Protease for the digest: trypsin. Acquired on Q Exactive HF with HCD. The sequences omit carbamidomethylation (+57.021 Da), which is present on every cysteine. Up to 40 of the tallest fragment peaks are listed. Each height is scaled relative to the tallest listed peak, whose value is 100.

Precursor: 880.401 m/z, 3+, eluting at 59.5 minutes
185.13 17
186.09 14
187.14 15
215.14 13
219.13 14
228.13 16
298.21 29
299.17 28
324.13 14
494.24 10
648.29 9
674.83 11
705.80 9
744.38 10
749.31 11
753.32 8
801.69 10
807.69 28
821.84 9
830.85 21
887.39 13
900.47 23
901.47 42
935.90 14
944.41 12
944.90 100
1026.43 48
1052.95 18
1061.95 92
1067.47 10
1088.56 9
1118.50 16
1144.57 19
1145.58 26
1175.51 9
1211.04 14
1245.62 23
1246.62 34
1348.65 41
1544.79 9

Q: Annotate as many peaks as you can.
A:
ion	m/z
y2 +LS	219.13
b3 +AN[Deamidated]H	324.13
b5 +GL	494.24
b8 +SGD	753.32
b13²⁺	648.29
b14²⁺ +N[Deamidated]	705.80
b15²⁺ +S	749.31
b16²⁺ +Y	830.85
b17²⁺ +L	887.39
b18²⁺ +D	944.90
b19²⁺ +Y	1026.43
b20²⁺ +A	1061.95
b21²⁺ +I	1118.50
b22²⁺ +N	1175.51
b23²⁺ +A	1211.04
b16-H2O²⁺	821.84
b18-H2O²⁺	935.90
b20-H2O²⁺	1052.95
internal AI	185.13
internal NA	186.09
internal IN	228.13
internal AIN	299.17

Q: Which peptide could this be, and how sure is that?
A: AN[Deamidated]HGLSGDARDEAN[Deamidated]SYLDYAINALS - 90%

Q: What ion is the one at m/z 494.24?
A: m/z 494.24 is b5: the first 5 residues (ANHGL), charge 1+.

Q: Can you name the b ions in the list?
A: b3, b5, b8, b13, b14, b15, b16, b17, b18, b19, b20, b21, b22 and b23.

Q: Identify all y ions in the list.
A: y2.

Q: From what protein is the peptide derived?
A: C-phycocyanin alpha subunit (cpcA, Q54715), residues 138 to 162.